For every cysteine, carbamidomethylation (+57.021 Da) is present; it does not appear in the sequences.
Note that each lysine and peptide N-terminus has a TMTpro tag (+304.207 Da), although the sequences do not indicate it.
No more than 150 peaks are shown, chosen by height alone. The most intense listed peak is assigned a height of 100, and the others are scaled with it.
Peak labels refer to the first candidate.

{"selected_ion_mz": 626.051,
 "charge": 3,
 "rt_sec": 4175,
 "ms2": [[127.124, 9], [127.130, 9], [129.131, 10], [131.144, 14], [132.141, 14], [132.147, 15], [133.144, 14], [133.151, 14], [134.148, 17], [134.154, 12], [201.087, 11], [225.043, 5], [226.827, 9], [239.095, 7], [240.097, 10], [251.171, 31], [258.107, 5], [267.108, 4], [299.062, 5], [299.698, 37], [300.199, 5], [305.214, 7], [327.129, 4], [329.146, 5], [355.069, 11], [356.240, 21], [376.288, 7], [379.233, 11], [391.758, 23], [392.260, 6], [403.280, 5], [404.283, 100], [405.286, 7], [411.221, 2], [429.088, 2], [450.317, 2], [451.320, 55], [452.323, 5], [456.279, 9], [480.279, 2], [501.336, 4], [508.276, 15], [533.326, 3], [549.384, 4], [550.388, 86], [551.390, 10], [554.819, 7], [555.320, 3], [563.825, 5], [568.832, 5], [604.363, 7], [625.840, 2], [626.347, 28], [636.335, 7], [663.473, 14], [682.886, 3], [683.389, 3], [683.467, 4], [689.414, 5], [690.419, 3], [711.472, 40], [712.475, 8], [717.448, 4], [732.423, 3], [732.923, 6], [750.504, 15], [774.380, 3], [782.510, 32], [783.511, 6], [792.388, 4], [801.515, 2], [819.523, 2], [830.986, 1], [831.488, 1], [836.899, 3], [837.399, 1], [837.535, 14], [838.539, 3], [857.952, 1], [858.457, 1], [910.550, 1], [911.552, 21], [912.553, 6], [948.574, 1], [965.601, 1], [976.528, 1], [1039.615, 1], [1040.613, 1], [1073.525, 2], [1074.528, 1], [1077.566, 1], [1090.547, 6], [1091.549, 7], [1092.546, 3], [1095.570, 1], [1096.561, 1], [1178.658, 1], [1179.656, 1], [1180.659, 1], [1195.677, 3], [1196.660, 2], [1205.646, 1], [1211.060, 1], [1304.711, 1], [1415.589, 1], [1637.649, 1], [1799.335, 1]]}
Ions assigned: 451.320 is y(1) | 550.388 is y(2) | 663.473 is y(3) | 750.504 is y(4) | 837.535 is y(5) | 965.601 is y(6) | 404.283 is b(1) | 501.336 is b(2) | 711.472 is b(4) | 782.510 is b(5) | 911.552 is b(6) | 1039.615 is b(7) | 819.523 is y(5)-H2O | 948.574 is y(6)-NH3 | 376.288 is a(1) | 201.087 is int AE | 240.097 is int EQ-H2O | 258.107 is int EQ | 329.146 is int AEQ | 379.233 is int PPLA | 411.221 is int PLAE | 508.276 is int PPLAE | 636.335 is int PPLAEQ | 305.214 is intact tag | 127.124 is reporter ion | 127.130 is reporter ion | 129.131 is reporter ion | 131.144 is reporter ion | 132.141 is reporter ion | 132.147 is reporter ion | 133.144 is reporter ion | 133.151 is reporter ion | 134.148 is reporter ion | 134.154 is reporter ion | 405.286 is b(1) iso1 | 452.323 is y(1) iso1 | 551.390 is y(2) iso1 | 712.475 is b(4) iso1 | 783.511 is b(5) iso1 | 838.539 is y(5) iso1 | 912.553 is b(6) iso1 | 1040.613 is b(7) iso1
Hits:
#1 VPPLAEQSSIVK, probability 99%
PTMs: only the fixed ones
Calculated mass: 1875.1326 Da
Backbone bonds with an ion: 10 of 11
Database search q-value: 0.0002
Protein: Type I restriction-modification system, S subunit (hsdS, Q6MH62)
Species: Bdellovibrio bacteriovorus
Order not fixed by the main ion series: P3-L4

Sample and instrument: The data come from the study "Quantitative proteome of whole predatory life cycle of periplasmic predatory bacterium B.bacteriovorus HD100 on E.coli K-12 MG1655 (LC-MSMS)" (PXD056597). Species sampled: Bdellovibrio bacteriovorus HD100. Sample conditions: strain: HD100 and K-12 MG1655; material: cell pellet; genotype: wild type; medium: Ca/HEPES buffer. Digestion enzyme: trypsin. Acquired on Orbitrap Fusion Lumos.